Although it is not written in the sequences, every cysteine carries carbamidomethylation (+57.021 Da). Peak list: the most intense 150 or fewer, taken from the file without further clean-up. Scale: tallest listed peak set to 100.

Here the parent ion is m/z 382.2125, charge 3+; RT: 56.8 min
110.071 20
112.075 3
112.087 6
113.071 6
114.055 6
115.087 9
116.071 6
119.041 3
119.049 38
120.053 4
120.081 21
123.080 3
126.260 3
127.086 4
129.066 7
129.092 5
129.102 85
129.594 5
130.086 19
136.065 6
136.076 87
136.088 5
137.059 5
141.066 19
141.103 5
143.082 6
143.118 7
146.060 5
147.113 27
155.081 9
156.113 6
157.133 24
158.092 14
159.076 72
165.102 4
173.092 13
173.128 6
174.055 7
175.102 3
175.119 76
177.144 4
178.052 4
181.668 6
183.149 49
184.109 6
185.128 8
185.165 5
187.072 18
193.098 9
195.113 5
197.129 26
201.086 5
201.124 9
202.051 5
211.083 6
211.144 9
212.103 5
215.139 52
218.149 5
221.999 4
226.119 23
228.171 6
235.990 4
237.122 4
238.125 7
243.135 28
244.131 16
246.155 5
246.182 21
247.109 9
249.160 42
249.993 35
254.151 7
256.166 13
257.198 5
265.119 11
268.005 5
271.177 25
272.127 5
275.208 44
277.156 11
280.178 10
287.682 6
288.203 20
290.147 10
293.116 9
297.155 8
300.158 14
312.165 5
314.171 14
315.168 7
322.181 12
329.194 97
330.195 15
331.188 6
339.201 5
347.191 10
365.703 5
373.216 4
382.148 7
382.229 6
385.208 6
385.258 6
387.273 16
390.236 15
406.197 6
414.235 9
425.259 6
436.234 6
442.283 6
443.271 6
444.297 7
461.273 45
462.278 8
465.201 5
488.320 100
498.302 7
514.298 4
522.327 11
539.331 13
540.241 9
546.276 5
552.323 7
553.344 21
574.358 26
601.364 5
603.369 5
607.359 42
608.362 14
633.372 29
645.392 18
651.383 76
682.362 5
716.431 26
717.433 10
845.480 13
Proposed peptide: DALEAALADKK, very strong
PTMs: none
Formula: C49H85N13O18
Calculated monoisotopic mass: 1143.6136 Da
Mass error: +1.8 ppm
Matched intensity: 22%
Neutral mass: 1143.616 Da
Peak annotations: y1-H2O 129.102; a2 159.076; y4 461.273; y2 275.208; y1 147.113; y5 574.358; y7 716.431; y1-NH3 130.086; b2 187.072; y6 645.392; y3 390.236; b3 300.158; y8 845.480; y7 iso1 717.433; y8-H2O(2+) 414.235; y4 iso1 462.278; y5(2+) 287.682; y2-H2O 257.198

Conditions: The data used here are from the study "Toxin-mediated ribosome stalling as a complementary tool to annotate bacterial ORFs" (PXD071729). The sample was sourced from Mycobacterium tuberculosis H37Rv. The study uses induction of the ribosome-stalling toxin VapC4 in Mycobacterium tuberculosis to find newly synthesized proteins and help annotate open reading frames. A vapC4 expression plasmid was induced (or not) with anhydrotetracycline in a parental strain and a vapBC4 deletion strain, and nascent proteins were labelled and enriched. Protease used: trypsin. Acquisition was done on Orbitrap Eclipse.